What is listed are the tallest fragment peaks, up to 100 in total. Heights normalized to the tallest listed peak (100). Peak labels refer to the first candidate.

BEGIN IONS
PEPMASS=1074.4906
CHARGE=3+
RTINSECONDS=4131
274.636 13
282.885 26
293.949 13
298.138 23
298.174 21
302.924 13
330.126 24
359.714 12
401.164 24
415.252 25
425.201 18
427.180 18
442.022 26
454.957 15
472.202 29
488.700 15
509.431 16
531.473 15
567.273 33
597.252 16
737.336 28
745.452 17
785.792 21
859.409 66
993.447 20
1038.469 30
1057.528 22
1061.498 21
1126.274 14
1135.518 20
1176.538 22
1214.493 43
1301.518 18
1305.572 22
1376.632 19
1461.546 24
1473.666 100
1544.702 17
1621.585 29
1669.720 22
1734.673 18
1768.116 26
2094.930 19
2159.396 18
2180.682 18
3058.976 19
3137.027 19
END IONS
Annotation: int. EAP = 298.138, int. AEE = 330.126, b4 = 401.164, int. PPTE = 425.201, int. EEAP = 427.180, b5 = 472.202, int. PPTEAA = 567.273, y15^2 = 737.336, y9 = 859.409, b11 = 1038.469, y11 = 1061.498, b12 = 1135.518, y12 = 1176.538, y13 = 1305.572, y15 = 1473.666, y16 = 1544.702
Match: AAEEAPPTEAAPAEEAAAAPAEDTTPAASEGEAK 0.90
Mods: none; Formula: C134H209N35O57; Calculated mass: 3220.4532 Da; Precursor mass error: -1.0 ppm; Explained intensity: 45%; Cleavages seen: 10 of 33; Protein match: MARCKS-like 1a (marcksl1a, A0A671WFJ7); Residues whose order the peaks leave open: A1-E4, P6-A11, A13-A18, P20-A21, P26-K34

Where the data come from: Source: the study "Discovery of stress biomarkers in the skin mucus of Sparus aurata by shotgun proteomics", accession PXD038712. The sample comes from Sparus aurata. Recorded for this sample: material: skin mucus; treatment: repeated net-handling. The protease used was trypsin. Instrument = Q Exactive.